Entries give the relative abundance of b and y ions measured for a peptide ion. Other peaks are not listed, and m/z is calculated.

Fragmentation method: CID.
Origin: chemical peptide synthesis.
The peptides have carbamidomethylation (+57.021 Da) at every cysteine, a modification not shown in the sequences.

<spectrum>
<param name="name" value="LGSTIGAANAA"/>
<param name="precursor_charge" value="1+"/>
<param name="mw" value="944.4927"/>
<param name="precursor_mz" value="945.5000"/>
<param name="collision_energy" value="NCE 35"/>
<mass_to_charge>472.277 474.231 529.298 587.315 600.335 671.372 688.362 775.394 785.415 832.416 856.452</mass_to_charge>
<y>200 1899 200 1400 800 1700 700 700 2800 100 9999</y>
<label>"b5" "y6" "b6" "y7" "b7" "b8" "y8" "y9" "b9" "y10" "b10"</label>
</spectrum>

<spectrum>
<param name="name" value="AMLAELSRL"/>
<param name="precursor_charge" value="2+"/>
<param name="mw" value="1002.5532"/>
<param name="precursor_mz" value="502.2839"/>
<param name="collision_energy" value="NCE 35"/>
<mass_to_charge>203.085 288.203 316.169 344.703 375.235 387.206 401.245 436.737 466.765 488.319 516.249 617.362 629.333 688.399 716.365 801.483 872.466</mass_to_charge>
<y>1400 1999 1500 200 2600 1899 2099 9999 5497 3100 1100 3899 2400 3501 1400 3401 4799</y>
<label>"b2" "y2" "b3" "y6++" "y3" "b4" "y7++" "b8++" "y8++" "y4" "b5" "y5" "b6" "y6" "b7" "y7" "b8"</label>
</spectrum>

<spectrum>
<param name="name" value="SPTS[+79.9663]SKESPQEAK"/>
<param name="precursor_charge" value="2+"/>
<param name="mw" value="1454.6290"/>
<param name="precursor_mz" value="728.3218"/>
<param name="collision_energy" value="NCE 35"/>
<mass_to_charge>218.150 286.140 347.193 394.693 442.673 453.138 502.256 540.170 555.229 572.304 585.756 619.750 636.279 655.269 659.336 668.265 684.806 788.378 797.308 884.340 916.473 1003.505 1109.451 1170.504 1238.494 1271.552 1309.531</mass_to_charge>
<y>800 700 1000 100 800 600 400 400 600 5097 3601 300 9999 1400 7699 1500 1999 5000 1600 2099 3000 4099 300 1300 1800 300 1300</y>
<label>"y2" "b3" "y3" "y7++" "b8++" "b4" "y9++" "b5" "b10++" "y5" "y10++" "b11++" "y11++" "b12++" "y6" "b6" "y12++" "y7" "b7" "b8" "y8" "y9" "b10" "y10" "b11" "y11" "b12"</label>
</spectrum>

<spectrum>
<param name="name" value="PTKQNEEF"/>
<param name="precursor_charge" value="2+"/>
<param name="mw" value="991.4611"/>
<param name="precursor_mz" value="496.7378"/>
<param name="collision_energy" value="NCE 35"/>
<mass_to_charge>166.086 199.108 285.156 295.129 327.203 349.677 414.198 424.171 448.211 455.261 538.214 569.304 666.273 698.347 794.368 827.389 895.416</mass_to_charge>
<y>2099 600 200 400 600 3701 9999 300 300 1200 200 700 300 2199 2400 2099 1400</y>
<label>"y1" "b2" "b5++" "y2" "b3" "b6++" "b7++" "y3" "y7++" "b4" "y4" "b5" "y5" "b6" "y6" "b7" "y7"</label>
</spectrum>

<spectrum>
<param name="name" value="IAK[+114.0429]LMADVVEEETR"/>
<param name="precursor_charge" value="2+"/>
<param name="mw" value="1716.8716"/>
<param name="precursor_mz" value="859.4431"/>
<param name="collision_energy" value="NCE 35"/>
<mass_to_charge>276.167 405.209 427.266 534.252 540.350 646.314 657.342 663.294 671.391 721.863 742.428 762.363 767.383 772.387 802.901 861.431 956.523 976.458 1047.495 1055.592 1178.536 1184.634 1291.620 1313.677 1442.720 1533.758 1543.767</mass_to_charge>
<y>900 1000 4099 2199 3200 200 200 4299 3401 100 2400 4399 7997 600 4399 200 2099 4499 7499 2500 9999 1400 7402 900 800 100 300</y>
<label>"y2" "y3" "b3" "y4" "b4" "y11++" "b11++" "y5" "b5" "b12++" "b6" "y6" "y12++" "b13++" "y13++" "y7" "b8" "y8" "y9" "b9" "y10" "b10" "y11" "b11" "b12" "y12" "b13"</label>
</spectrum>